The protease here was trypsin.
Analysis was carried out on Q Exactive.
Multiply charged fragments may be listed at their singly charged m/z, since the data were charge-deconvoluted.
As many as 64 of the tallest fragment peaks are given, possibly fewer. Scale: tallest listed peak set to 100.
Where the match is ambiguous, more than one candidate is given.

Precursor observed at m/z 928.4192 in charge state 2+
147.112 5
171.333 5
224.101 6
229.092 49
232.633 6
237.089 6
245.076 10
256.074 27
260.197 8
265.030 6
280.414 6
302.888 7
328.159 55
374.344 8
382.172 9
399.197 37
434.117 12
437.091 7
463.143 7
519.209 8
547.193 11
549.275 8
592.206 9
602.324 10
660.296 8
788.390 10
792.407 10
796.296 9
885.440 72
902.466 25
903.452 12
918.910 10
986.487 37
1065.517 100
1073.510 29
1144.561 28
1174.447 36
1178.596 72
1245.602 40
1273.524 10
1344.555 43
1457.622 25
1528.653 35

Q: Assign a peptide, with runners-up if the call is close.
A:
1. NNVAIAVTYNHDGSYSM (almost certain, 99%)

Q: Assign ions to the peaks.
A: 237.089 -> y2, 796.296 -> y7, 1174.447 -> y10, 1273.524 -> y11, 1344.555 -> y12, 1457.622 -> y13, 1528.653 -> y14, 229.092 -> b2, 328.159 -> b3, 399.197 -> b4, 382.172 -> b4-NH3

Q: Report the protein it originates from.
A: Methylcrotonoyl-CoA carboxylase subunit alpha, mitochondrial (MCCC1, Q96RQ3), residues 560 to 576.

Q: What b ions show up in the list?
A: b2, b3 and b4.